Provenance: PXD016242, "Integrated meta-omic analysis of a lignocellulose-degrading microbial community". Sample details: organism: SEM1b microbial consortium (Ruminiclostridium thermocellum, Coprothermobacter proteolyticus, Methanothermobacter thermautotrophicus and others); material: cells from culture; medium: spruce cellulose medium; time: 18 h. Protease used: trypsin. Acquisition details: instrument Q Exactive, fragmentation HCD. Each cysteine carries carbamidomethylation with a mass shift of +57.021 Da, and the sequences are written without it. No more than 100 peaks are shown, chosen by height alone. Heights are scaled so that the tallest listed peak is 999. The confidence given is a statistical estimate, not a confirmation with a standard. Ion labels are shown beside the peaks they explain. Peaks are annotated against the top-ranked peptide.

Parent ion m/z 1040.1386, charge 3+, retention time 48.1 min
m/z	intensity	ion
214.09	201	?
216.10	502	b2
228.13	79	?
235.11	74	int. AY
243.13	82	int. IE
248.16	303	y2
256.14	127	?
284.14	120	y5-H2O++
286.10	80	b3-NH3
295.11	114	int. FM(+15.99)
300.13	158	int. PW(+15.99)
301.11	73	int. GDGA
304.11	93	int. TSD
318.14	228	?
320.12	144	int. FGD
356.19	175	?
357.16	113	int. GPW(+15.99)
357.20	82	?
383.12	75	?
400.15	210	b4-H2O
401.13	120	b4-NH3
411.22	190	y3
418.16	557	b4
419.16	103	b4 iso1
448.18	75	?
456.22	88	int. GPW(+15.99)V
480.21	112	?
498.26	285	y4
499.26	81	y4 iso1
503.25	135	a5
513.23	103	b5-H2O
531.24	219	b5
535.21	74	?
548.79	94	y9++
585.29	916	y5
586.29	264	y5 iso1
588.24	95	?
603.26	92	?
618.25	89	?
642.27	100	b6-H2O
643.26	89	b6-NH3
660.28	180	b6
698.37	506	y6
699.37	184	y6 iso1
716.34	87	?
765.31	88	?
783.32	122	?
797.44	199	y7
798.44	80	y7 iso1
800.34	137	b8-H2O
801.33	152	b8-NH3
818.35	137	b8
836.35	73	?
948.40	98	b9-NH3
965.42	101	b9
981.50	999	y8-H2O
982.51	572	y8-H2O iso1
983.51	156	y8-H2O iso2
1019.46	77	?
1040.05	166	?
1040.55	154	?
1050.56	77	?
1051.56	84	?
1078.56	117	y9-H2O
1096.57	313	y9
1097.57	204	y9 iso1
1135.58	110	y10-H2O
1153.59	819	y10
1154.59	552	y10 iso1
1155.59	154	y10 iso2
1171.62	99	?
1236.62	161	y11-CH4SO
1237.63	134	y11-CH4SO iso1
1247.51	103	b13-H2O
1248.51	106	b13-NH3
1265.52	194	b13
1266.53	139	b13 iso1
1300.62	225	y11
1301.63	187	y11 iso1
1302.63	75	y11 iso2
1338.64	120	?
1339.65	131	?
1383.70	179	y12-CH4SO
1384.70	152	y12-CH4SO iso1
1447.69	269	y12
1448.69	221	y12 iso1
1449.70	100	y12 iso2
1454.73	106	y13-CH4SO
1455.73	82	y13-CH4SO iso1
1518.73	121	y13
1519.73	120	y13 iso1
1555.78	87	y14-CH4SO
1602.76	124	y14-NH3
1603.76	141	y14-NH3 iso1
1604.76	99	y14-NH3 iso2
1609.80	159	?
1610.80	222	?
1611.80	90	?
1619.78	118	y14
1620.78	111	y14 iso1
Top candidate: NTSDIESAFGDGAYATAFM(+15.99)GPW(+15.99)VISSYTK - 65% / NTSDIESAFGDGAYATAFM(+15.99)GP(+15.99)WVISSYTK - 10%
Same sequence; the site is what is uncertain.
Measured neutral mass: 3117.394 Da